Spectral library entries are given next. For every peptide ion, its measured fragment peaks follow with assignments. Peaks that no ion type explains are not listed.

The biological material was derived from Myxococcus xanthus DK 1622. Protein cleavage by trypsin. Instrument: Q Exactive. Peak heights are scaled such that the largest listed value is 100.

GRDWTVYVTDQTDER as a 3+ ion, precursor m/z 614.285
136.076 <100> = Y immonium;
159.092 <34> = W immonium;
175.119 <68> = y1;
304.162 <48> = y2;
648.293 <31> = y5;
715.352 <54> = b6;
763.313 <27> = y6;
850.425 <18> = a7;
864.365 <68> = y7;
878.414 <55> = b7;
963.433 <19> = y8;
977.485 <16> = b8
Chance of being right: 99%

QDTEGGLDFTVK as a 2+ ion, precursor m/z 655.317
101.071 <29> = a1;
102.056 <45> = E immonium;
120.081 <19> = F immonium;
129.102 <43> = y1-H2O;
130.086 <21> = y1-NH3;
147.113 <48> = y1;
203.102 <7> = int(TE-CO);
213.087 <6> = int(TE-H2O);
216.098 <20> = a2;
226.083 <28> = b2-H2O;
227.066 <37> = b2-NH3;
231.097 <13> = int(TE);
244.093 <32> = b2;
246.180 <29> = y2;
327.130 <15> = b3-H2O;
328.112 <25> = b3-NH3;
345.142 <7> = b3;
347.228 <25> = y3;
456.173 <13> = b4-H2O;
494.296 <30> = y4;
609.323 <26> = y5;
646.311 <48> = precursor-H2O^2;
722.406 <7> = y6;
779.424 <28> = y7;
798.321 <11> = b8-H2O;
836.450 <100> = y8;
947.485 <12> = y9-H2O;
965.485 <19> = y9;
1066.540 <37> = y10
Chance of being right: 99%